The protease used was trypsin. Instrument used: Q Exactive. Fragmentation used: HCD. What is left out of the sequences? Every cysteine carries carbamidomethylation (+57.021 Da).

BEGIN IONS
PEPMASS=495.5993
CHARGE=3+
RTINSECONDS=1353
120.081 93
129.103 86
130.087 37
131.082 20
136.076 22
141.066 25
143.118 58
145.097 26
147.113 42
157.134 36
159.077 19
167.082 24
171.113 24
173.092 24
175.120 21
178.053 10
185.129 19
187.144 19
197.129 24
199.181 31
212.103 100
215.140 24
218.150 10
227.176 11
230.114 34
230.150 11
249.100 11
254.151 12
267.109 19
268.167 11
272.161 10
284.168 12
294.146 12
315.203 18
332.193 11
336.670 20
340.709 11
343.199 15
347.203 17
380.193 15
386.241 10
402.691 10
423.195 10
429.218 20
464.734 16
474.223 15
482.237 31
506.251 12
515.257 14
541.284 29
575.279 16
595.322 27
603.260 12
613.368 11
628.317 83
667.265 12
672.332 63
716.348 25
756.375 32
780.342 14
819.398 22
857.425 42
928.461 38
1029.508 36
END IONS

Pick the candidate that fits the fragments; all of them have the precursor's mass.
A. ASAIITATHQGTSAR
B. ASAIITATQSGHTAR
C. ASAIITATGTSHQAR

ASAIITATQSGHTAR, option B.

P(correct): 99%
Labelled peaks: [(131.082, "a2+"), (141.066, "b2-H2O+"), (159.077, "b2+"), (175.120, "y1+"), (212.103, "b3-H2O+"), (230.114, "b3+"), (254.151, "SAI-H2O internal"), (272.161, "SAI internal"), (315.203, "a4+"), (343.199, "b4+"), (347.203, "y3+"), (429.218, "y8++"), (464.734, "y9++"), (506.251, "y10-H2O++"), (515.257, "y10++"), (541.284, "y5+"), (628.317, "y6+"), (756.375, "y7+"), (857.425, "y8+"), (928.461, "y9+"), (1029.508, "y10+")]